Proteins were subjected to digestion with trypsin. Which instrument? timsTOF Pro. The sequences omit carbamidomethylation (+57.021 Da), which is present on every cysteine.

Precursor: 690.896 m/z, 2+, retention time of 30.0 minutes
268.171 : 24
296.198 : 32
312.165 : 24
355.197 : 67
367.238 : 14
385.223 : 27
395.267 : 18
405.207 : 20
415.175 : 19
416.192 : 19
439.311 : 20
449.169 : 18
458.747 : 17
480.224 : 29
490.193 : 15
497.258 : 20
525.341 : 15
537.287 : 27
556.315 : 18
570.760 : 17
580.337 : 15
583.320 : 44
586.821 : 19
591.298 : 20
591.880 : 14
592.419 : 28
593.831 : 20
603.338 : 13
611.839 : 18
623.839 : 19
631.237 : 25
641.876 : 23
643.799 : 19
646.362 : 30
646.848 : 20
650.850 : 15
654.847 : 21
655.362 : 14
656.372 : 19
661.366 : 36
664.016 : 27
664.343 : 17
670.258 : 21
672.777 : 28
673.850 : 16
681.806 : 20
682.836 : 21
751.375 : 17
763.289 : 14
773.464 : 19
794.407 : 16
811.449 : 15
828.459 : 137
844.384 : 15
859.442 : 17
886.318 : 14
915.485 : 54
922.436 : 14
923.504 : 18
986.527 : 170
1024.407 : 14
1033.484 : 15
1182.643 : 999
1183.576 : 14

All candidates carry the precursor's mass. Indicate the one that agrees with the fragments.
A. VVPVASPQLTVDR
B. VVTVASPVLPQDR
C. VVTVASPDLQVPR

A
b and y ions matched in the spectrum: 7 for A, 1 for B and 1 for C.

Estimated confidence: 0.99
Peaks accounted for: 296.198 [b3], 355.197 [internal-PVAS], 395.267 [b4], 583.320 [y11-NH3(2+)], 603.338 [y5], 828.459 [y7], 915.485 [y8], 986.527 [y9], 1182.643 [y11]